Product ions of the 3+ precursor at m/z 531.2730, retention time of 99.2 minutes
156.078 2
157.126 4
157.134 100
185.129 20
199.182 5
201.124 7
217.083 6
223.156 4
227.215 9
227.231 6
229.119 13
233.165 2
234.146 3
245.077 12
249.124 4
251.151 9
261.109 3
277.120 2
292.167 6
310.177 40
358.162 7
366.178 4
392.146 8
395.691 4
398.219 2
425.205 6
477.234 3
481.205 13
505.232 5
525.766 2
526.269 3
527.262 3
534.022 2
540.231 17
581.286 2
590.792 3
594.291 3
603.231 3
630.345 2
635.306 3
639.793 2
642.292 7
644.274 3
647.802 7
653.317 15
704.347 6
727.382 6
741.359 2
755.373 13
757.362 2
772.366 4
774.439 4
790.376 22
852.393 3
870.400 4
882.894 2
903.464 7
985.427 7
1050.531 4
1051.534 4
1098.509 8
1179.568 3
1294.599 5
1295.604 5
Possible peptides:
1. AIIDEFLHIN[Deamidated]DYK	near certain
Precursor mass error: +2.6 ppm; Intensity explained: 77%; Bond coverage: 10 of 12; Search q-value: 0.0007; Protein match: Eukaryotic translation initiation factor 4 gamma 3 isoform X1 (eif4g3a, A0A8M3BDQ6); Location: 1357-1369; Taxon: Danio rerio; Order not shown by the fragments: A1-I2, Y12-K13
Fragment ions: 310.177 is y2, 425.205 is y3, 540.231 is y4, 653.317 is y5, 790.376 is y6, 395.691 is y6^2, 903.464 is y7, 1050.531 is y8, 525.766 is y8^2, 1179.568 is y9, 1294.599 is y10, 647.802 is y10^2, 704.347 is y11^2, 185.129 is b2, 292.167 is y2-H2O, 635.306 is y5-H2O, 772.366 is y6-H2O, 581.286 is y9-H2O^2, 157.134 is a2, 201.124 is int(ID-CO), 217.083 is int(DE-CO), 223.156 is int(LH-CO), 229.119 is int(ID), 245.077 is int(DE), 249.124 is int(EF-CO), 251.151 is int(LH), 277.120 is int(EF), 358.162 is int(IDE), 366.178 is int(HIN[Deamidated]), 392.146 is int(DEF), 398.219 is int(FLH), 481.205 is int(HIN[Deamidated]D), 505.232 is int(IDEF), 527.262 is int(EFLH), 1051.534 is y8 13C, 1295.604 is y10 13C

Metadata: The sample was prepared from Danio rerio. Anti-GFP agarose immunoprecipitation from oocyte or embryo lysates, on-bead tryptic digestion; nanoLC (PepMap C18, 120 min gradient) on Orbitrap Exploris 480 or Orbitrap Eclipse with FAIMS, data-dependent acquisition. Digested with trypsin. Tandem mass spectra were obtained by HCD.